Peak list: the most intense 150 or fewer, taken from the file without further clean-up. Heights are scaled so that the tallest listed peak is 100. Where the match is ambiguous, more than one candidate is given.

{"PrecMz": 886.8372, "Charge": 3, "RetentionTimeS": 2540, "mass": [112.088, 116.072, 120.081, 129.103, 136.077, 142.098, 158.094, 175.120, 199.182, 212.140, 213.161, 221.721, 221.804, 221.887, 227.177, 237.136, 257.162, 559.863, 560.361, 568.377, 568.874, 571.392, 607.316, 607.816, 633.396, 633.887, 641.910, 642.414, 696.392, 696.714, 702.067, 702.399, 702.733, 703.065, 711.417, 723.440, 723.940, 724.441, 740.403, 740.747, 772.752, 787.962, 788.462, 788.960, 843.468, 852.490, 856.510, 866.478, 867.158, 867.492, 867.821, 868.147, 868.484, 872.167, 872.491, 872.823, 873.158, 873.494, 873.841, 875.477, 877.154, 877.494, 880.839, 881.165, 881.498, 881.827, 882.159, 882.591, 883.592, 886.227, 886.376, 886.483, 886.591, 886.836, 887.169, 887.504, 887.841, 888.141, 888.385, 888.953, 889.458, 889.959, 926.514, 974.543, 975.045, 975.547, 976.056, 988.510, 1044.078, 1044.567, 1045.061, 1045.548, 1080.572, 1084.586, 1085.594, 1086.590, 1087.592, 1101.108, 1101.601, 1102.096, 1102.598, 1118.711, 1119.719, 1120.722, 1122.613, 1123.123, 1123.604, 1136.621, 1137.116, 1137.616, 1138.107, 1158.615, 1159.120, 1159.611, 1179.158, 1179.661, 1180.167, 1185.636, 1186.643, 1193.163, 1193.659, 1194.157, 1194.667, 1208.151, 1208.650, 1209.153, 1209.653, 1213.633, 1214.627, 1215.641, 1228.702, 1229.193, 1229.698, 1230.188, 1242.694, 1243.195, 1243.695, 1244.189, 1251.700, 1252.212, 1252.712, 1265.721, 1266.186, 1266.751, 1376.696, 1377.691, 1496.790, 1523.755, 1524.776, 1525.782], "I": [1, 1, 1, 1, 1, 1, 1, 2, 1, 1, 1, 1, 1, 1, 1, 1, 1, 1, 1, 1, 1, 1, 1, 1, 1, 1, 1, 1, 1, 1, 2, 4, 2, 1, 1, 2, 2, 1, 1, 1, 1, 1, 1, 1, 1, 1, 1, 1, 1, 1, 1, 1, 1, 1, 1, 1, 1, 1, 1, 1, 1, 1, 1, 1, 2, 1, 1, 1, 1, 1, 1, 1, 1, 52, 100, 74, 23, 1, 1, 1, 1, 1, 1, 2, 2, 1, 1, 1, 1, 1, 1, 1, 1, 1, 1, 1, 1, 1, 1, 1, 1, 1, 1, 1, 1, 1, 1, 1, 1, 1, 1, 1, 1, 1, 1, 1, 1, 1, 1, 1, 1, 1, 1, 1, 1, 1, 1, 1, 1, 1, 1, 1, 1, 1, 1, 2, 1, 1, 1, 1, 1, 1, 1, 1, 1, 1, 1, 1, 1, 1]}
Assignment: ILVNDRPFEEYFPRPTLLAIVR (confidence 99%)
Formula: C125H196N32O32; Calculated monoisotopic mass: 2657.4693 Da; Share of listed intensity explained: 92%; Bond coverage: 13 of 21; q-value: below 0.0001; Protein match: Small ribosomal subunit protein uS9 (rpsI, A0A4P6HSB2); Measured neutral mass: 2657.490 Da; Order not shown by the fragments: V3-R6, P7-F8, P13-R14, P15-L17
What each peak is: 887.169 is p^3 13C, 887.504 is p^3 13C2, 886.836 is p^3, 887.841 is p^3 13C3, 723.440 is y12^2, 175.120 is y1, 723.940 is y12^2 13C, 1243.195 is b21^2 13C, 975.045 is y16^2 13C, 881.498 is p-NH3^3 13C, 974.543 is y16^2, 881.165 is p-NH3^3, 1137.116 is b19^2 13C, 881.827 is p-NH3^3 13C2, 882.591 is y8, 1213.633 is b10, 1243.695 is b21^2 13C2, 1193.659 is b20^2 13C, 1242.694 is b21^2, 788.462 is y13^2 13C, 787.962 is y13^2, 1193.163 is b20^2, 1159.120 is y19-NH3^2 13C, 1118.711 is y10-NH3, 1208.650 is y20-NH3^2 13C, 1137.616 is b19^2 13C2, 227.177 is b2, 1194.157 is b20^2 13C2, 1214.627 is b10 13C, 1136.621 is b19^2, 889.458 is b14^2 13C, 724.441 is y12^2 13C2, 975.547 is y16^2 13C2, 199.182 is a2, 1208.151 is y20-NH3^2, 1084.586 is b9, 1158.615 is y19-NH3^2, 1209.153 is y20-NH3^2 13C2, 120.081 is immonium F, 1044.567 is b17^2, 882.159 is p-NH3^3 13C3, 1101.601 is y18-NH3^2, 788.960 is y13^2 13C2, 883.592 is y8 13C, 888.953 is b14^2, 257.162 is y2-NH3, 1119.719 is y10-NH3 13C, 559.863 is y10-NH3^2, 1045.061 is b17^2 13C, 711.417 is b6, 1102.096 is y18-NH3^2 13C, 136.077 is immonium Y, 880.839 is p-H2O^3, 1523.755 is b12, 1085.594 is b9 13C, 1376.696 is b11, 1244.189 is b21^2 13C3, 568.874 is y10^2 13C, 568.377 is y10^2, 560.361 is y10-NH3^2 13C, 1377.691 is b11 13C, 607.316 is b10^2, 889.959 is b14^2 13C2, 1044.078 is y17-NH3^2, 1185.636 is a10, 1101.108 is b18^2, 976.056 is y16^2 13C3, 1194.667 is b20^2 13C3, 1102.598 is y18-NH3^2 13C2, 1209.653 is y20-NH3^2 13C3, 641.910 is y11^2, 158.094 is y1-NH3, 633.396 is y11-NH3^2, 1086.590 is b9 13C2, 112.088 is immonium R-NH3, 213.161 is internal LV, 642.414 is y11^2 13C, 852.490 is y14^2, 843.468 is y14-H2O^2, 607.816 is b10^2 13C, 1186.643 is a10 13C, 1120.722 is y10-NH3 13C2, 571.392 is y5

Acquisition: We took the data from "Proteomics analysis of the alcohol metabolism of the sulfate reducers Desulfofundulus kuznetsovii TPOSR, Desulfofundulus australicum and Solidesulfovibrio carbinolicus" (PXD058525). The proteins underwent trypsin digestion. Instrument: Orbitrap Exploris 480; fragmentation: HCD.